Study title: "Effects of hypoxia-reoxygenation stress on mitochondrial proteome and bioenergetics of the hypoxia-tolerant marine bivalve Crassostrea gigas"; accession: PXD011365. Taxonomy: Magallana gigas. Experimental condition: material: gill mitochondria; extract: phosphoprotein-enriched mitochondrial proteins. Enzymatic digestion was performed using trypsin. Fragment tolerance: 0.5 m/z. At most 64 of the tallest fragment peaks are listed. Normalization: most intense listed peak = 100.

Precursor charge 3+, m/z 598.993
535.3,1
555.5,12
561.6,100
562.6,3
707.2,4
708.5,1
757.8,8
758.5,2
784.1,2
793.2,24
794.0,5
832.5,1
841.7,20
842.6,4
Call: IPATSDATFDKLLAFGK
Confidence in the match: 90%
Modified residues: none
Bonds covered: 5 of 16
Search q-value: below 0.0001
Residues the ladder does not order: S5-L12, L13-K17
Ions assigned:
- 535.3: y(5)
- 707.2: y(13)++
- 757.8: y(14)++
- 793.2: y(15)++
- 841.7: y(16)++
- 561.6: y(16)+++
- 784.1: y(15)-H2O++
- 555.5: y(16)-H2O+++